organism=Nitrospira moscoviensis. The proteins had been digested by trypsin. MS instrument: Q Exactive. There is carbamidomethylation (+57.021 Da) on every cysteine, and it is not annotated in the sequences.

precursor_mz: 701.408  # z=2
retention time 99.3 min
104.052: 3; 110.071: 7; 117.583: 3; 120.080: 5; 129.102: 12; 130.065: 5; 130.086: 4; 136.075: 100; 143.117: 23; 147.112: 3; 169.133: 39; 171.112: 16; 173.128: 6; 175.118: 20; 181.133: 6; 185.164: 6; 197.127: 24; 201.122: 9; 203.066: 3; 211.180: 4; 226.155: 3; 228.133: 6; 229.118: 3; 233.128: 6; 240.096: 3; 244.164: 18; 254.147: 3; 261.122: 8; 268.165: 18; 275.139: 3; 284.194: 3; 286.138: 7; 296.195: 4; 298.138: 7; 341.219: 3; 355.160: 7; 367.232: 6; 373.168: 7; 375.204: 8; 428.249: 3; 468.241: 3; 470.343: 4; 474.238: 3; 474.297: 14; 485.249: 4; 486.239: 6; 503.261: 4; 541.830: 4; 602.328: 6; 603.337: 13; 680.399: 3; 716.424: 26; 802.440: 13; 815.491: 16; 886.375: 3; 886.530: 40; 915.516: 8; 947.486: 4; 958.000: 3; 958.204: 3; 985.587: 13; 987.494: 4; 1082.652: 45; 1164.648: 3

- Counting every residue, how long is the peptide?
  13 residues.

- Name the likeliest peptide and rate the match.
  GVYPVAVLESLVR, very strong

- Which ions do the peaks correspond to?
  - immonium Y, 136.075
- y10, 1082.652
- y8, 886.530
- internal PV-CO, 169.133
- y6, 716.424
- internal PV, 197.127
- y1, 175.118
- internal PVA, 268.165
- y7, 815.491
- y4, 474.297
- y9, 985.587
- y5, 603.337
- a2, 129.102
- internal SL, 201.122
- internal YP, 261.122
- internal PVAV, 367.232
- internal YP-CO, 233.128
- internal SL-CO, 173.128
- y10^2, 541.830
- internal AVL, 284.194
Likely co-fragmented peptide: GLDSLLSIVQMPK, charge 2, m/z 700.89; its peaks: y1 147.112, b2 171.112, y2 244.164, b3 286.138, b4 373.168, y3 375.204, y4 503.261, y5 602.328, y7 802.440